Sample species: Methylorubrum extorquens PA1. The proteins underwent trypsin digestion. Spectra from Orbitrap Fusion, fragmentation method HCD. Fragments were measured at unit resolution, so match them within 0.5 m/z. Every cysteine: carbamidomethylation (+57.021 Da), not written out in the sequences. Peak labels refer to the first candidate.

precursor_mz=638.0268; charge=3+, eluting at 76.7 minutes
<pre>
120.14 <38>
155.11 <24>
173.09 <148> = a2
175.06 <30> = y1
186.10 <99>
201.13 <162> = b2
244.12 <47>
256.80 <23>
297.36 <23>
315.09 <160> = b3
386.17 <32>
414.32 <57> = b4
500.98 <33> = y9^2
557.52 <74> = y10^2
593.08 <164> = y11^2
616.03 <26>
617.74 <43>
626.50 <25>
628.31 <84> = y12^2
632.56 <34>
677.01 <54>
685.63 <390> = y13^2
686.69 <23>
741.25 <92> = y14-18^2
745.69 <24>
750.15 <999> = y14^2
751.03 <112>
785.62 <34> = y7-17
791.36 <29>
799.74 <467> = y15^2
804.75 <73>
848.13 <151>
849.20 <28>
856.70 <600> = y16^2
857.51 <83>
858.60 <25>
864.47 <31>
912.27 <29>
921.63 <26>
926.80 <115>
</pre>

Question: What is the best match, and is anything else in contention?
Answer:
1. AENVENAALVVVSTAIRR - 0.99

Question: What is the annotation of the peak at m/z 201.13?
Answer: What appears at m/z 201.13 is b2, namely the first 2 residues (AE), charge 1+.

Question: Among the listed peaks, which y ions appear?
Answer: y1, y9, y10, y11, y12, y13, y14, y15 and y16.

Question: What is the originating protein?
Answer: UDP-N-acetylmuramate--L-alanine ligase (murC, A9VWV4), residues 61 to 78.